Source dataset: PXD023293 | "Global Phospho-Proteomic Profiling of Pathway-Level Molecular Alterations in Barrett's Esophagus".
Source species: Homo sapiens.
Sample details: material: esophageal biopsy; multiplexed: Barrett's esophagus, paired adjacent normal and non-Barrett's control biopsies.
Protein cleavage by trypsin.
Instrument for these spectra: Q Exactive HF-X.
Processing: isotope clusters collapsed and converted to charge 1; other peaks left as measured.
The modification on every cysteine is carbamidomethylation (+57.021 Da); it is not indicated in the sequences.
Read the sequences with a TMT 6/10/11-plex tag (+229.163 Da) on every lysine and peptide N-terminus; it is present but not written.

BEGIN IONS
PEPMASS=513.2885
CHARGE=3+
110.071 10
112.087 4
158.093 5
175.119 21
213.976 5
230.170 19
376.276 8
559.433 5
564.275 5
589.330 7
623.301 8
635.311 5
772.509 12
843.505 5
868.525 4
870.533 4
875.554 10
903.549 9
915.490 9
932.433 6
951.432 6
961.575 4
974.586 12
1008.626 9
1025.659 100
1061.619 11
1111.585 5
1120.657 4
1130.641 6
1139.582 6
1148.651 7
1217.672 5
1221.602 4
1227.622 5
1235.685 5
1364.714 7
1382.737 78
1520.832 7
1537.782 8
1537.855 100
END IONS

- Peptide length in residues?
  The peptide is 10 residues long.

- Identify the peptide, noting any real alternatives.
  KANMASSSQR
Probability: 0.99

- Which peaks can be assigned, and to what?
  y1 at 175.12; y5 at 564.28; y6 at 635.31; y9 at 951.43; b3 at 772.51; b4 at 903.55; b5 at 974.59; b6 at 1061.62; b7 at 1148.65; b8 at 1235.69; y1-NH3 at 158.09; b7-H2O at 1130.64; b8-H2O at 1217.67; a1 at 559.43; a4 at 875.55; a7 at 1120.66; precursor at 1537.86; R-NH3 immonium at 112.09; tag ion at 230.17

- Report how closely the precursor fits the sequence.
  The calculated m/z equals 513.2889; accordingly, the error equals -0.7 ppm.

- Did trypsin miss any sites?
  Cleavage was missed after K1, for a total of 1.

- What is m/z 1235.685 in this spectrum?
  Ion b8 is the peak at m/z 1235.685: the first 8 residues (KANMASSS), charge 1+.

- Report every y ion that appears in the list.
  y1, y5, y6 and y9.